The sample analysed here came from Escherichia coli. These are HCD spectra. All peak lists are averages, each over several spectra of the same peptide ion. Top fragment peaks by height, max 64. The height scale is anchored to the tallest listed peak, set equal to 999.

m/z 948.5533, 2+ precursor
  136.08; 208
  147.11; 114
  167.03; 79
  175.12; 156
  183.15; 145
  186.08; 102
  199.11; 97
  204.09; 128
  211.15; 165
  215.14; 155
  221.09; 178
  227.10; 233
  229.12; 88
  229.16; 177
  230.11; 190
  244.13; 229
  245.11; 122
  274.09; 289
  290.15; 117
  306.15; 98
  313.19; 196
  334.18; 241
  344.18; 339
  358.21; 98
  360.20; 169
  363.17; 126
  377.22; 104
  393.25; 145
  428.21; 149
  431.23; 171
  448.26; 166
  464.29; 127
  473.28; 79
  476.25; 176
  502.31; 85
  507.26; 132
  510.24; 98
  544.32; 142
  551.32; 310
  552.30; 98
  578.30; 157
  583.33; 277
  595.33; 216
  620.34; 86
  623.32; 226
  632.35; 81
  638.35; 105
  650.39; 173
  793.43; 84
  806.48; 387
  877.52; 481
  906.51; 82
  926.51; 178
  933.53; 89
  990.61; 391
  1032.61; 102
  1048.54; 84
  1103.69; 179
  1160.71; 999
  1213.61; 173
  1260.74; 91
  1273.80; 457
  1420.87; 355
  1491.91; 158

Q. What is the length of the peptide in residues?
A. Number of residues: 19.

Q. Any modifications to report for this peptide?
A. No, none.

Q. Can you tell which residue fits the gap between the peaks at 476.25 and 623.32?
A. The interval measures 147.07 and matches phenylalanine (F), residue mass 147.07.

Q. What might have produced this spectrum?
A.
* YGLAAFIGLIAGVVSAFVK (high, 99%)

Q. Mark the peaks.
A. y1 +K at 147.11, y3 +FV at 393.25, y4 +A at 464.29, y5 +S at 551.32, y6 +V at 650.39, y8 +GV at 806.48, y9 +A at 877.52, y10 +I at 990.61, y11 +L at 1103.69, y12 +G at 1160.71, y13 +I at 1273.80, y14 +F at 1420.87, y15 +A at 1491.91, b2 +YG at 221.09, b3 +L at 334.18, b5 +AA at 476.25, b6 +F at 623.32, b8 +IG at 793.43, b9 +L at 906.51, y2-NH3 at 229.16, a5 at 448.26, a6 at 595.33, int. AAF at 290.15, int. SAF at 306.15, int. GLAA at 313.19, immonium Y at 136.08

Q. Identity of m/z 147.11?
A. The m/z 147.11 peak is y1, meaning the last residue (K), charge 1+.

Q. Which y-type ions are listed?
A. y1, y3, y4, y5, y6, y8, y9, y10, y11, y12, y13, y14 and y15.

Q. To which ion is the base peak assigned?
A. m/z 1160.71, ion y12, the last 12 residues (GLIAGVVSAFVK), charge 1+.